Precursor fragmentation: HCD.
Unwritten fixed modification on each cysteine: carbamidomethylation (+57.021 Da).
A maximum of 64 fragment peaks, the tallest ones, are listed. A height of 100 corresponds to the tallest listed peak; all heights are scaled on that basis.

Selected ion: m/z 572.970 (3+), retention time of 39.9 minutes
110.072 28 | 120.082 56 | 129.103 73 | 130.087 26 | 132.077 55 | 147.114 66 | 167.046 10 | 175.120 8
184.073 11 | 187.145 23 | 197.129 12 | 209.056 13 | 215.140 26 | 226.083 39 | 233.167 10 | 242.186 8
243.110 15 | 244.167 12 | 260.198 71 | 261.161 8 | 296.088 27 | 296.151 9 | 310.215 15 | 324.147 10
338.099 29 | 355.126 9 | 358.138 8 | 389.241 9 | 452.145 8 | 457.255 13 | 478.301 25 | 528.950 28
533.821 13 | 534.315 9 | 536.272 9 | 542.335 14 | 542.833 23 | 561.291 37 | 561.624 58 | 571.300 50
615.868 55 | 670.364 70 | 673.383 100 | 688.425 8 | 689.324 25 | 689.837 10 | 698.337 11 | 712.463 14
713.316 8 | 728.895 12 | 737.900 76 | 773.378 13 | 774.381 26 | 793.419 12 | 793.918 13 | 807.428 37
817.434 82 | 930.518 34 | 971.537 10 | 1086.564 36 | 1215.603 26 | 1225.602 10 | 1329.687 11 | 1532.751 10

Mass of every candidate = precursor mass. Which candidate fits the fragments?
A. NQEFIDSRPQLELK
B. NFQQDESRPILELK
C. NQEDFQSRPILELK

Chosen: C (NQEDFQSRPILELK). Matched b and y ions: 6 for A, 5 for B and 10 for C.

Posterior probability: 0.99
Ion assignments: imm F = 120.082, y1-H2O = 129.103, y1-NH3 = 130.087, y1 = 147.114, b2-NH3 = 226.083, y2-H2O = 242.186, b2 = 243.110, y2 = 260.198, b3-NH3 = 355.126, y3 = 389.241, y8^2 = 478.301, y9-NH3^2 = 533.821, y9^2 = 542.335, y10^2 = 615.868, y11^2 = 673.383, y6 = 712.463, y12-H2O^2 = 728.895, y12^2 = 737.900, y13-NH3^2 = 793.419, y13-NH3^2 iso1 = 793.918